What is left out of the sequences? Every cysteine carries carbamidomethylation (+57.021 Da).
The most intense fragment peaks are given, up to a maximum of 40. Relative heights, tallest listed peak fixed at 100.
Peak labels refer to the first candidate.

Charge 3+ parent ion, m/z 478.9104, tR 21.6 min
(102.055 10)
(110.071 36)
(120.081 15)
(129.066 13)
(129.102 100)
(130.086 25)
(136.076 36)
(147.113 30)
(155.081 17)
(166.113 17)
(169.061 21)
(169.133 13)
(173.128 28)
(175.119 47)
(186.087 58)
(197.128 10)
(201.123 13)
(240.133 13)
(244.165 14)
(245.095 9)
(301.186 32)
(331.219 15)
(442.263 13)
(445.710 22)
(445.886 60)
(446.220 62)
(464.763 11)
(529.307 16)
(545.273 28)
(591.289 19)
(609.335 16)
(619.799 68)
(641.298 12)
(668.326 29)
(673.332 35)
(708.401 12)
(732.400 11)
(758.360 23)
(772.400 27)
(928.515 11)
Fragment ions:
y10++	619.799
y11+++ 13C	446.220
y11+++	445.886
y1+	175.119
Imm-Y	136.076
y11++	668.326
y7++	445.710
y9++	591.289
y2++	166.113
y2+	331.219
a2+	169.133
b2+	197.128
Imm-E	102.055
Potential peptides:
1. VPGYKPSEMDRR: 99%
Modifications: none
Chemical formula: C61H99N19O19S
Calculated monoisotopic mass: 1433.7085 Da
Mass error: +0.6 ppm
Matched intensity: 39%
Cleavages seen: 6 of 11
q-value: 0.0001
Protein match: Family with sequence similarity 162 member A (FAM162A, A0A671W726)
Protein positions: 59-70
Neutral mass: 1433.709 Da
Order not shown by the fragments: Y4-K5, P6-D10

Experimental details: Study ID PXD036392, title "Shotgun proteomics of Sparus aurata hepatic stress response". The sample comes from Sparus aurata. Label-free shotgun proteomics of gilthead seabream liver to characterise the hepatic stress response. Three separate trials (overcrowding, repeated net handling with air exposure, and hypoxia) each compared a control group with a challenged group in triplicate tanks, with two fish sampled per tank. Conditions of this sample: material: liver; trial: overcrowding; time: 54 days. Proteins were proteolysed with trypsin. The instrument in this experiment was Q Exactive.